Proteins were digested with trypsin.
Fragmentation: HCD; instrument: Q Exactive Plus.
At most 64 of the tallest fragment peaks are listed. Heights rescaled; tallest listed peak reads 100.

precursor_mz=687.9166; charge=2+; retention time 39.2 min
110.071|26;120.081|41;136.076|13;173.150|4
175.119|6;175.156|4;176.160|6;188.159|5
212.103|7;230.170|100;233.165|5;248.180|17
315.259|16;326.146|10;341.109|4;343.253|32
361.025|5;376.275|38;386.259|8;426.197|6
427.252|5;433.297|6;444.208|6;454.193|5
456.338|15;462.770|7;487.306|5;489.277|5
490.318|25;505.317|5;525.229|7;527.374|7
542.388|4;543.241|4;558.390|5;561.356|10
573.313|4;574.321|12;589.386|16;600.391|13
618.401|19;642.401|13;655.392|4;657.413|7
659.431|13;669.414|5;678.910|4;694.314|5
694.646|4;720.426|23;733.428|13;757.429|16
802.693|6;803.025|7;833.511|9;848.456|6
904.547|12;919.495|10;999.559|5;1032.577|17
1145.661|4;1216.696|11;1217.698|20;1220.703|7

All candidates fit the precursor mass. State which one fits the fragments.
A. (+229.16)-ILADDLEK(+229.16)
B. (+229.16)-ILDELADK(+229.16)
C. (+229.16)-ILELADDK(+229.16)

A ((+229.16)-ILADDLEK(+229.16)). The number of matched b and y ions is 13 for A, 6 for B and 6 for C.

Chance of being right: 99%
Fragment ions: 230.170 tag ion; 376.275 y1; 343.253 b1; 618.401 y3; 1032.577 y7; 315.259 a1; 757.429 b5; 456.338 b2; 600.391 y3-H2O; 642.401 b4; 733.428 y4; 919.495 y6; 527.374 b3; 848.456 y5; 505.317 y2; 487.306 y2-H2O; 999.559 b7; 678.910 precursor-H2O++